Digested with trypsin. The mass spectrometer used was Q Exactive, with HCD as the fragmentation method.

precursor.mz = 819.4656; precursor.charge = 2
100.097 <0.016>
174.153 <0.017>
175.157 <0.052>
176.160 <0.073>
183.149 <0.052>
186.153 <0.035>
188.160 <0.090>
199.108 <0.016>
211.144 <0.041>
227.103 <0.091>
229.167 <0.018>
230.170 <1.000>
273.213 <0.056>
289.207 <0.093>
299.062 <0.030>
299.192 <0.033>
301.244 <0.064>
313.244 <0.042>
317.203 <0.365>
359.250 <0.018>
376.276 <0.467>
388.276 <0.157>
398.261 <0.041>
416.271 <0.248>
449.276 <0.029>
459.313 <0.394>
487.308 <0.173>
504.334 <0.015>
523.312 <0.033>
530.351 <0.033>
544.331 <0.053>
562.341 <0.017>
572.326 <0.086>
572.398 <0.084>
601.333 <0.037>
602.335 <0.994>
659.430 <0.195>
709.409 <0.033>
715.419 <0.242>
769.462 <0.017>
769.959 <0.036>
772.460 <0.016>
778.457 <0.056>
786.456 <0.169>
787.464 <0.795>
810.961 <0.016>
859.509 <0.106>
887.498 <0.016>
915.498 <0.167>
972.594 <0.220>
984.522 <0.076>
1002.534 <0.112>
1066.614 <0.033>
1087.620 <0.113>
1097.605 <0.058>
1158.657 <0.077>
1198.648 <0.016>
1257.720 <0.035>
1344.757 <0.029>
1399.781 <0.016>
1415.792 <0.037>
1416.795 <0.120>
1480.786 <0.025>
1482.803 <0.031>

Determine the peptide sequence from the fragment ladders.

The precursor sits at m/z 819.4656 with charge 2+, so the neutral mass is 1636.917 Da.

b series, N-terminal end first, starting from the mass of a proton (1.007):
b1 317.203: +316.196 = S with the terminal +229.16
b2 416.271: +99.068 = V
b3 487.308: +71.037 = A
b4 602.335: +115.027 = D
b5 715.419: +113.084 = L/I
b6 786.456: +71.037 = A
b7 915.498: +129.042 = E
b8 1002.534: +87.036 = S
MH+ less water exceeds the last b ion by 617.38, corresponding to an unread stretch

That gives [TMT6plex]-SVADLAES[gap 617.38]; these steps do not settle the rest. Mass does not tell L from I, so L stands for either.

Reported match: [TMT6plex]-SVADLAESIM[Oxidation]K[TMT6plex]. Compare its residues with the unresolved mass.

The gap of 617.38 is IM[Oxidation]K[TMT6plex], calculated 617.377.
Whole peptide: calculated 1636.911 Da, measured 1636.917.

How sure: confident
Fragment annotation: 376.28 (y1 +K[TMT6plex]), 523.31 (y2 +M[Oxidation]), 317.20 (b1 +[TMT6plex]-S), 416.27 (b2 +V), 487.31 (b3 +A), 602.34 (b4 +D), 715.42 (b5 +L), 786.46 (b6 +A), 915.50 (b7 +E), 1002.53 (b8 +S), 359.25 (y1-NH3), 572.40 (y3-CH4SO), 659.43 (y4-CH4SO), 859.51 (y6-CH4SO), 972.59 (y7-CH4SO), 1087.62 (y8-CH4SO), 1158.66 (y9-CH4SO), 1257.72 (y10-CH4SO), 398.26 (b2-H2O), 984.52 (b8-H2O), 1097.61 (b9-H2O), 1198.65 (b10-CH4SO), 289.21 (a1), 388.28 (a2), 459.31 (a3), 887.50 (a7), 787.46 (parent-CH4SO++), 230.17 (whole tag)